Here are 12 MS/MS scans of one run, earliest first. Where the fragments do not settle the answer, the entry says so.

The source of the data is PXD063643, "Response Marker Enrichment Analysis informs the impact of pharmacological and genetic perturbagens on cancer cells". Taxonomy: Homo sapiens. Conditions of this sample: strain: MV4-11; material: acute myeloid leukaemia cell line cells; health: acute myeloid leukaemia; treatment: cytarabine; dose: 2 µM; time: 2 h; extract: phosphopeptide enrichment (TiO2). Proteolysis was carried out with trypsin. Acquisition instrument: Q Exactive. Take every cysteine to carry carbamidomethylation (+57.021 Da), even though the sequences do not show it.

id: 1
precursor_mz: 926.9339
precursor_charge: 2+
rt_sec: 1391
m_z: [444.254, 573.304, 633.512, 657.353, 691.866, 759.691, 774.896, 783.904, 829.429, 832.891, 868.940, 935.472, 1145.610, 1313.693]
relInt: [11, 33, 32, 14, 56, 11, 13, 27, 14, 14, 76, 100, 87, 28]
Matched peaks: 444.254 = y4, 573.304 = y5, 657.353 = y12^2, 691.866 = y13-H3PO4^2, 783.904 = y15-H3PO4^2, 832.891 = y15^2, 935.472 = y8, 1145.610 = y10, 1313.693 = y12
Sequence: TSPSS(+79.97)PAPLPHQEATPR
Reliability: 85%
Runners-up: anything else (15%)

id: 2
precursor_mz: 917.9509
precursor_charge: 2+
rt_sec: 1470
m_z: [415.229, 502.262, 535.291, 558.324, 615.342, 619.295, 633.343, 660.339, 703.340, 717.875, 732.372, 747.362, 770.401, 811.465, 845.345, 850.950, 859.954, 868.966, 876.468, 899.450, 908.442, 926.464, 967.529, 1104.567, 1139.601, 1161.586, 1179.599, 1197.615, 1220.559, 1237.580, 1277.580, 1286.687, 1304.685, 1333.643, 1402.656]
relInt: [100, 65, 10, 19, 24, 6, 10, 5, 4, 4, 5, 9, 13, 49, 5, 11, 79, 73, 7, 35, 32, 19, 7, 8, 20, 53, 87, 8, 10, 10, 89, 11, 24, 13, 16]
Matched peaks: 415.229 = y4, 502.262 = y5, 558.324 = b6, 615.342 = y6, 703.340 = y13^2, 770.401 = b8, 811.465 = y8, 868.966 = p-H3PO4^2, 926.464 = b10-H3PO4, 967.529 = y10-H3PO4, 1179.599 = y12-H3PO4, 1220.559 = b12, 1277.580 = y12, 1333.643 = b13, 1402.656 = b14-H2O
Sequence: VGVSSKPDSS(+79.97)PVLSPGNK
Reliability: 70%
Runners-up: VGVSSKPDS(+79.97)SPVLSPGNK (20%)

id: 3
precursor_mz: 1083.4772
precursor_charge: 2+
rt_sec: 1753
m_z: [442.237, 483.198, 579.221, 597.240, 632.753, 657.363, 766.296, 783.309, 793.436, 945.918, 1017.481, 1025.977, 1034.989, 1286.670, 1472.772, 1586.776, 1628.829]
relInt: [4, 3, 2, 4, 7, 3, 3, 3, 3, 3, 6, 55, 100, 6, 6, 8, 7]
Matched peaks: 442.237 = y4-H3PO4, 483.198 = b6, 579.221 = b7-H2O, 597.240 = b7, 766.296 = b8-NH3, 783.309 = b8, 945.918 = y16-NH3^2
Sequence: GGSGSHNWGTVKDELTES(+79.97)PK
Reliability: 45%
Runners-up: GGSGSHNWGT(+79.97)VKDELTESPK (5%); GGSGSHNWGTVKDELT(+79.97)ESPK (5%); anything else (45%)

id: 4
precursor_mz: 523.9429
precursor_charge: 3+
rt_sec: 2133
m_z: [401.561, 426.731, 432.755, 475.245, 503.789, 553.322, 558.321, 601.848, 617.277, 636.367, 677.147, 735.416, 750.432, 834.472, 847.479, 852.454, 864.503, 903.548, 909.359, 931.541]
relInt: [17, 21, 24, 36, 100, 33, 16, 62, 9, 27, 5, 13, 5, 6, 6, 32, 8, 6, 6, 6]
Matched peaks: 432.755 = y7^2, 503.789 = y9^2, 553.322 = y10^2, 601.848 = y11^2, 636.367 = y12-H3PO4^2, 847.479 = y7-NH3, 864.503 = y7
Sequence: SLS(+79.97)PVAAPPLREPR
Reliability: 85%
Runners-up: S(+79.97)LSPVAAPPLREPR (5%)

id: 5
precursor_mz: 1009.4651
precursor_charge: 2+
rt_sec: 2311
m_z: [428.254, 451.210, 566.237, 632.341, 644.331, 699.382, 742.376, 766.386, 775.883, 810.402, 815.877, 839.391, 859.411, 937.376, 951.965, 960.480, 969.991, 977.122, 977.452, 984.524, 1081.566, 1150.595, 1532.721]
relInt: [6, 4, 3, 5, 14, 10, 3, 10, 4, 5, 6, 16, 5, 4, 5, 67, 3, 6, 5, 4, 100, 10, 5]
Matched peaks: 428.254 = y4, 566.237 = b10^2, 644.331 = y13-H3PO4^2, 699.382 = y7, 766.386 = y15-H3PO4^2, 839.391 = b8-H3PO4, 937.376 = b8, 960.480 = p-H3PO4^2, 984.524 = y10, 1081.566 = y11, 1150.595 = y12-H3PO4
Sequence: AMVSPFHS(+79.97)PPSTPSSPGVR
Reliability: 90%
Runners-up: nothing close

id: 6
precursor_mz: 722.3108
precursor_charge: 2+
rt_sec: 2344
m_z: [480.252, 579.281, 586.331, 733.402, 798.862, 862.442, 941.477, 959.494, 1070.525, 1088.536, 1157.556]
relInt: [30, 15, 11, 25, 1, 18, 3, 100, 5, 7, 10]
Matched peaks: 480.252 = y8^2, 579.281 = y10-H3PO4^2, 586.331 = y5, 733.402 = y6, 862.442 = y7, 941.477 = y8-H2O, 959.494 = y8, 1070.525 = y9-H2O, 1088.536 = y9, 1157.556 = y10-H3PO4
Sequence: TSS(+79.97)EPEFNSLPR
Reliability: 85%
Runners-up: T(+79.97)SSEPEFNSLPR (5%); TS(+79.97)SEPEFNSLPR (5%)

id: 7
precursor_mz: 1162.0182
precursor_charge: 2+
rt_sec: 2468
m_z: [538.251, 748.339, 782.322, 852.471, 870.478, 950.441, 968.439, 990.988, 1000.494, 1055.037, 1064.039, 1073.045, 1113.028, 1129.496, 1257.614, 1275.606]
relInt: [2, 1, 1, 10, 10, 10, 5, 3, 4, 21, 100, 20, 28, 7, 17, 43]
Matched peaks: 538.251 = y4, 782.322 = y6, 950.441 = b9-H3PO4, 968.439 = y8, 1113.028 = p-H3PO4^2, 1257.614 = b12-H3PO4, 1275.606 = y11
Sequence: RLS(+79.97)S(+79.97)ASTGKPPLSVEDDFEK
Reliability: 10%
Runners-up: RLS(+79.97)SAS(+79.97)TGKPPLSVEDDFEK (10%); RLSS(+79.97)AS(+79.97)TGKPPLSVEDDFEK (10%); RLSS(+79.97)AST(+79.97)GKPPLSVEDDFEK (5%); anything else (65%)

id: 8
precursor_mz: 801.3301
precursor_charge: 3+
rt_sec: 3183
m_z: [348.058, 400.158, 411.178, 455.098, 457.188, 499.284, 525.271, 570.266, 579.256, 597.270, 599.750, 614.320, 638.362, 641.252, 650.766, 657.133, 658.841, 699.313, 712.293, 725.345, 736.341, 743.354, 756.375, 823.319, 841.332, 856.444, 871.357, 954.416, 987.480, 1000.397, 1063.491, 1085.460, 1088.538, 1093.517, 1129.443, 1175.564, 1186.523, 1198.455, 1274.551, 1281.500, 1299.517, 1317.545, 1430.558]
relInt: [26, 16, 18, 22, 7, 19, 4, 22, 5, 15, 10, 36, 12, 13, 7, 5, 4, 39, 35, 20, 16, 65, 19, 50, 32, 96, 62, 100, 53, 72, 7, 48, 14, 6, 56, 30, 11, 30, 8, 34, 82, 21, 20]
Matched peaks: 400.158 = b3, 457.188 = b4, 499.284 = y5-H3PO4, 570.266 = b5, 579.256 = y5-H2O, 597.270 = y5, 614.320 = y6-H3PO4, 699.313 = b6, 712.293 = y6, 743.354 = y7-H3PO4, 823.319 = y7-H2O, 841.332 = y7, 856.444 = y8-H3PO4, 871.357 = b8, 954.416 = y8, 987.480 = y9-H3PO4, 1000.397 = b9, 1085.460 = y9, 1088.538 = y10-H3PO4, 1129.443 = b10, 1175.564 = y11-H3PO4, 1186.523 = y10, 1198.455 = b11-H2O, 1299.517 = b12-H2O, 1317.545 = b12, 1430.558 = b13-H2O
Sequence: DHFGLEGDEESTMLEDSVS(+79.97)PK
Reliability: 95%
Runners-up: nothing close

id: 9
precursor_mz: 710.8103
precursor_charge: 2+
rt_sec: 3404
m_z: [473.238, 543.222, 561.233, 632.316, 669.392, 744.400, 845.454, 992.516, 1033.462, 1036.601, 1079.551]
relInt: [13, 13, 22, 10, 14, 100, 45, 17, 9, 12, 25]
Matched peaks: 473.238 = internal PFID, 744.400 = y6, 845.454 = y7, 992.516 = y8, 1079.551 = y9
Sequence: S(+79.97)SSSFTPFIDPR
Reliability: 40%
Runners-up: SS(+79.97)SSFTPFIDPR (25%); SSS(+79.97)SFTPFIDPR (25%)

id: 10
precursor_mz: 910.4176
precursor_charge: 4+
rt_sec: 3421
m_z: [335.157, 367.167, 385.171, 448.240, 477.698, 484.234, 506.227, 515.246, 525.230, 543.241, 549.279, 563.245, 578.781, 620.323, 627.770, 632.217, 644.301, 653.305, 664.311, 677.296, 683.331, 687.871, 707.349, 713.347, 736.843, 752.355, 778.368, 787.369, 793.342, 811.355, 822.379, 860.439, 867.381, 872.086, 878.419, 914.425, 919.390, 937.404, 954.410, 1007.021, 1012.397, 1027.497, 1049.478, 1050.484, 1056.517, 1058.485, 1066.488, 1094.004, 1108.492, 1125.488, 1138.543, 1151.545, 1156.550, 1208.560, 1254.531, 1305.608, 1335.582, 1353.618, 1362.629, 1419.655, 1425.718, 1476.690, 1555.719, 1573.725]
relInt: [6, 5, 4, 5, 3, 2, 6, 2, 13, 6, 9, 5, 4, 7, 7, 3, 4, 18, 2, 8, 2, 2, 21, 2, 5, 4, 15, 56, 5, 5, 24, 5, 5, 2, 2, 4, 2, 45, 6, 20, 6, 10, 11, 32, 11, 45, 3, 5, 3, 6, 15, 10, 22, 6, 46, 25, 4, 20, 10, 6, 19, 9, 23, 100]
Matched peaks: 385.171 = internal PEGT, 448.240 = y3, 543.241 = internal PEGTSA, 549.279 = y4, 620.323 = y5, 644.301 = y12-H2O^2, 653.305 = y12^2, 683.331 = b8-H3PO4, 707.349 = y6, 778.368 = y16-H2O^2, 787.369 = y16^2, 822.379 = y7, 914.425 = b11-H3PO4, 919.390 = y8-H2O, 937.404 = y8, 1012.397 = b11, 1027.497 = b12-H3PO4, 1049.478 = y22-H2O^2, 1050.484 = y9, 1058.485 = y22^2, 1094.004 = y23^2, 1125.488 = b12, 1151.545 = y10, 1156.550 = b13-H3PO4, 1208.560 = y11, 1254.531 = b13, 1305.608 = y12, 1335.582 = b14-H2O, 1353.618 = b14, 1362.629 = y13, 1419.655 = y14, 1425.718 = b16-H3PO4, 1476.690 = y15, 1555.719 = y16-H2O, 1573.725 = y16
Sequence: LAS(+79.97)PSGSTSSGLEVVAPEGTSAPGGGPGTLDDSATICR
Reliability: 40%
Runners-up: LASPSGS(+79.97)TSSGLEVVAPEGTSAPGGGPGTLDDSATICR (15%); LASPS(+79.97)GSTSSGLEVVAPEGTSAPGGGPGTLDDSATICR (15%); LASPSGSTS(+79.97)SGLEVVAPEGTSAPGGGPGTLDDSATICR (10%); anything else (20%)

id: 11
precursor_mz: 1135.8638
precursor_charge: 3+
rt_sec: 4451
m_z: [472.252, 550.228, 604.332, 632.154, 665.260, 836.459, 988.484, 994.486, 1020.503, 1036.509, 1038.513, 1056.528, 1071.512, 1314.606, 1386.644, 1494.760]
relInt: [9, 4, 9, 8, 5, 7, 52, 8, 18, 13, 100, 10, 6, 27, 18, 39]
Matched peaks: 550.228 = y4, 665.260 = y5, 836.459 = b8, 988.484 = y8, 1071.512 = y9-H3PO4, 1314.606 = b25^2, 1494.760 = b14
Sequence: LTPRPSPSPMIESTPMSIAGDAT(+79.97)PLLDEMDR
Reliability: 45%
Runners-up: LTPRPSPSPMIESTPMS(+79.97)IAGDATPLLDEMDR (5%); anything else (50%)

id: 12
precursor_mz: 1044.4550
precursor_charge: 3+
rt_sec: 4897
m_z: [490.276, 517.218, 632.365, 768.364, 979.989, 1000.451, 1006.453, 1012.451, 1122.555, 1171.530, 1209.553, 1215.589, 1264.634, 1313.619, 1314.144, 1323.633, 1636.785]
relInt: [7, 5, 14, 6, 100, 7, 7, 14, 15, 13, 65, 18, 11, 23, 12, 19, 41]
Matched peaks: 490.276 = y4, 979.989 = y16^2, 1006.453 = y8-NH3, 1209.553 = y10, 1264.634 = y23-H3PO4^2, 1313.619 = y23^2, 1636.785 = y13
Sequence: S(+79.97)PGSPVGEGTGS(+79.97)PPKWQIGEQEFEALMR
Reliability: 20%
Runners-up: SPGS(+79.97)PVGEGTGS(+79.97)PPKWQIGEQEFEALMR (15%); S(+79.97)PGS(+79.97)PVGEGTGSPPKWQIGEQEFEALMR (15%); anything else (50%)